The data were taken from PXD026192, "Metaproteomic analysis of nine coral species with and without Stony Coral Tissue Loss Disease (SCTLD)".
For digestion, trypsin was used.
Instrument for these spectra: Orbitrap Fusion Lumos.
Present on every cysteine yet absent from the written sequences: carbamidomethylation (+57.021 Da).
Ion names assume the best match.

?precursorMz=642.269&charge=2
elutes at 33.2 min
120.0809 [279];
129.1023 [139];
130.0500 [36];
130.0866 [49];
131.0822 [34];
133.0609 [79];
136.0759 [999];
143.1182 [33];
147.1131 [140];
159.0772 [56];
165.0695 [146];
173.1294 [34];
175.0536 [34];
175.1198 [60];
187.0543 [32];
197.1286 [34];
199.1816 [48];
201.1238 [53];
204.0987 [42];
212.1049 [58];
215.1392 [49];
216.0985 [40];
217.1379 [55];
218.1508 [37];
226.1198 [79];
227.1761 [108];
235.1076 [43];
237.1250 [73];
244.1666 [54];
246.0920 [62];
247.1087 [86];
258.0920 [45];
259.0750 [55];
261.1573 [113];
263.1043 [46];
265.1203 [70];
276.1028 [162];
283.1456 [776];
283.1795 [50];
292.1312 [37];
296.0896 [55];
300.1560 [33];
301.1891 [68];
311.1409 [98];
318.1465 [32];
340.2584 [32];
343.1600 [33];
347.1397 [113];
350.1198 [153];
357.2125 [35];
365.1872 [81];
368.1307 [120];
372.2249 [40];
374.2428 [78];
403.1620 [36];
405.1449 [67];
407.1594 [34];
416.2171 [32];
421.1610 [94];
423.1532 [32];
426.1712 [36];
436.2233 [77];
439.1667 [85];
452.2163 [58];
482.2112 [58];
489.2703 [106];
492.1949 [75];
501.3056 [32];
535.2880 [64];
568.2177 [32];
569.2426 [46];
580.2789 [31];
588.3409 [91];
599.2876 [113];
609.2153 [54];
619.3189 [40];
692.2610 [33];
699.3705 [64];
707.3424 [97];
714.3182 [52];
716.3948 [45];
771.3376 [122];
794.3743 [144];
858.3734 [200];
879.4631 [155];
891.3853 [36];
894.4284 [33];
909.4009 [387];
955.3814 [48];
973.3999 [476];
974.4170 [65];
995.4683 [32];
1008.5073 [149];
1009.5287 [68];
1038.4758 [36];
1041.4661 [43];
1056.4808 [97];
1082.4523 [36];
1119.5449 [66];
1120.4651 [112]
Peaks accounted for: 147.1131: y1 +K; 218.1508: y2 +A; 365.1872: y3 +M[Oxidation]; 436.2233: y4 +A; 599.2876: y5 +Y; 714.3182: y6 +D; 771.3376: y7 +G; 858.3734: y8 +S; 973.3999: y9 +D; 1120.4651: y10 +F; 311.1409: b2 +YF; 426.1712: b3 +D; 129.1023: y1-H2O; 130.0866: y1-NH3; 201.1238: y2-NH3; 301.1891: y3-CH4SO; 372.2249: y4-CH4SO; 535.2880: y5-CH4SO; 707.3424: y7-CH4SO; 794.3743: y8-CH4SO; 909.4009: y9-CH4SO; 955.3814: y9-H2O; 283.1456: a2; 235.1076: YA internal; 263.1043: FD internal; 407.1594: FDSG internal; 423.1532: SGDY internal; 120.0809: imm(F); 136.0759: imm(Y)
First choice: YFDSGDYAM[Oxidation]AK
P(correct): 0.99
Competing matches: none
PTMs: oxidation on M9; Molecular formula: C57H78N12O20S; Calculated mass: 1282.5176 Da